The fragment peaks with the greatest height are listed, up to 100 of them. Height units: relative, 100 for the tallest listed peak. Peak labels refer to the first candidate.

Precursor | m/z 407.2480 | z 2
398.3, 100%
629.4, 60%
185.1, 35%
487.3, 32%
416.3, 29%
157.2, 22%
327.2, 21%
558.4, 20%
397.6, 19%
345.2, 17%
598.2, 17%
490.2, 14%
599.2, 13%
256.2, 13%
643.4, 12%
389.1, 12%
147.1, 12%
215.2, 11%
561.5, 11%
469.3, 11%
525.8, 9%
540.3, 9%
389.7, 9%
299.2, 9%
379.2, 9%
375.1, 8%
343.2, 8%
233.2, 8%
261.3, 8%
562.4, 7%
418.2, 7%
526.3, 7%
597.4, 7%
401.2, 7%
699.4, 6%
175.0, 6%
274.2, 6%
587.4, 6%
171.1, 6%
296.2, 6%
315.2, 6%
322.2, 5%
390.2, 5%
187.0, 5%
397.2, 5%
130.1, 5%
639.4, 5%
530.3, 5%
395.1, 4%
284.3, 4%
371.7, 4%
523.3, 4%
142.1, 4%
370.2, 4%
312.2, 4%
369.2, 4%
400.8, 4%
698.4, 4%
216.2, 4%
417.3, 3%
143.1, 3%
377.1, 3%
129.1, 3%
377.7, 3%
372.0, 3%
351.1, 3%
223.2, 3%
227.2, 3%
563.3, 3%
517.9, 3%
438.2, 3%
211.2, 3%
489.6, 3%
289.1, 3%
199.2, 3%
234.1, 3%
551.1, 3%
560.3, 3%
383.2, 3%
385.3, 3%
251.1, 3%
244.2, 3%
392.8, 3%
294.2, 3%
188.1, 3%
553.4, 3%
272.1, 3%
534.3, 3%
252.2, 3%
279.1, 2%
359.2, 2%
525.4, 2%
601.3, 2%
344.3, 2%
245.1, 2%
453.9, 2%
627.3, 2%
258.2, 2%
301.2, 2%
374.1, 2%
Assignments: {"274.2": "y2", "345.2": "y3", "416.3": "y4", "487.3": "y5", "558.4": "y6", "629.4": "y7", "185.1": "b2", "256.2": "b3", "469.3": "b6", "540.3": "b7", "639.4": "b8", "299.2": "a4", "157.2": "a2 or y1-H2O", "327.2": "b4 or y3-H2O", "417.3": "y4 iso1"}
Likeliest peptide: ALAAAAAVR
Estimated probability: 0.99
PTMs: none
Calculated monoisotopic mass: 812.4868 Da
Cleavages seen: 7 of 8
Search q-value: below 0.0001
Protein: TOG domain-containing protein (AB1Y20_001981, A0AB34J849)
Position in protein: 1163-1171
Order not shown by the fragments: A1-L2

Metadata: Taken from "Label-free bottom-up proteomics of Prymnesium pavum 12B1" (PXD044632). The sample was obtained from Prymnesium parvum. Sample conditions: strain: 12B1; material: lyophilized cell pellet; extract: tryptic peptides (urea/SDS lysate). Enzyme: trypsin. Instrument: Orbitrap Fusion, CID. Fragment tolerance: 0.5 m/z.